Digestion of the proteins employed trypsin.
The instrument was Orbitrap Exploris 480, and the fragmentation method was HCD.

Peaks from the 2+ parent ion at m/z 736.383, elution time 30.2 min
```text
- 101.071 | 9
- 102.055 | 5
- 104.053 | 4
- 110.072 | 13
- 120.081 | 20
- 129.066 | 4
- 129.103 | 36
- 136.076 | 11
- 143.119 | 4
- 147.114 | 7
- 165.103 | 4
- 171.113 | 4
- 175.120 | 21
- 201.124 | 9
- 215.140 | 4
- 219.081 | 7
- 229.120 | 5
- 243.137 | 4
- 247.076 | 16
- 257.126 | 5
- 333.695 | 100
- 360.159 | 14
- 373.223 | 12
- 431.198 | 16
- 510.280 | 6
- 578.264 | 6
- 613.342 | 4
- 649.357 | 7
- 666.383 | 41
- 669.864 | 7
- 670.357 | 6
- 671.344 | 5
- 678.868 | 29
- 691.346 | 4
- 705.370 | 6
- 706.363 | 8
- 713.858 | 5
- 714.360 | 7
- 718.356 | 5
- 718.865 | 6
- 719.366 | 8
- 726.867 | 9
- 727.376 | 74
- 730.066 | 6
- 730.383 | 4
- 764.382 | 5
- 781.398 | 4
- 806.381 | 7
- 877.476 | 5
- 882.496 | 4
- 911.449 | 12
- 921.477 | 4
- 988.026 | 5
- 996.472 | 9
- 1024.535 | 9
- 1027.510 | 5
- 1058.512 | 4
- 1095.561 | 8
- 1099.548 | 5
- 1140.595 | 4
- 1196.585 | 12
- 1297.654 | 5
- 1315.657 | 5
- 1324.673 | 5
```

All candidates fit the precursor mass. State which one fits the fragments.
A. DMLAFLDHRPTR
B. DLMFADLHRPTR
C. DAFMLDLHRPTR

A
The matched b and y ions number 15 for A, 11 for B and 9 for C.

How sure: confident, 99%
Peak assignments:
104.053  imm M
110.072  imm H
120.081  imm F
175.120  y1
201.124  int LD-CO
219.081  a2
229.120  int LD
247.076  b2
360.159  b3
373.223  y3
431.198  b4
578.264  b5
613.342  y10++
649.357  y5-NH3
666.383  y5
669.864  y11-H2O++
670.357  y11-NH3++
678.868  y11++
691.346  b6
727.376  p-H2O++
764.382  y6-NH3
781.398  y6
806.381  b7
877.476  y7-NH3
1024.535  y8-NH3
1095.561  y9-NH3
1099.548  b9
1196.585  b10
1297.654  b11